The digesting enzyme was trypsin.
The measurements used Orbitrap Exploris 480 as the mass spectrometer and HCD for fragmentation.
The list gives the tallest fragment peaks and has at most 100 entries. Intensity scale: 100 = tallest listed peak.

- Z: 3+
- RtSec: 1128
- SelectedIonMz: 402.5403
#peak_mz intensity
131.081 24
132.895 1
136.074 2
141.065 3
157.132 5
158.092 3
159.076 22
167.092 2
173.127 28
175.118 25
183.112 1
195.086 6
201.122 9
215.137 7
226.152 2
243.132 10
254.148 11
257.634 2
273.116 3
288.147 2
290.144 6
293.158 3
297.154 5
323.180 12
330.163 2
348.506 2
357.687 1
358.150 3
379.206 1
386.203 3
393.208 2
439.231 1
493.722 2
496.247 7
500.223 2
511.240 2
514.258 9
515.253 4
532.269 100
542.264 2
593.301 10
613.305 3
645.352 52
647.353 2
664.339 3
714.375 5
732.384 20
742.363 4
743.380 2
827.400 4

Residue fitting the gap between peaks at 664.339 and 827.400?
Observed difference: 163.061. Matching residue: tyrosine (Y). Residue mass: 163.063.

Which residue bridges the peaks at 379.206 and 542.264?
Peak-to-peak difference 163.058; matches tyrosine (Y), residue mass 163.063.

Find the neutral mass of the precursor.
Take the m/z, subtract 1.00728, multiply what remains by 3, and you get 1204.599 Da.

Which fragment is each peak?
175.118 (y1+) | 439.231 (y3+) | 496.247 (y4+) | 593.301 (y5+) | 297.154 (y5++) | 664.339 (y6+) | 827.400 (y7+) | 511.240 (y9++) | 379.206 (b4+) | 542.264 (b5+) | 613.305 (b6+) | 158.092 (y1-NH3+) | 288.147 (y5-H2O++) | 157.132 (a2+) | 136.074 (immonium Y)

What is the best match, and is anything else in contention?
{"ALGHYAPGTYR": "99%"}

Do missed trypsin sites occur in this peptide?
No missed cleavages.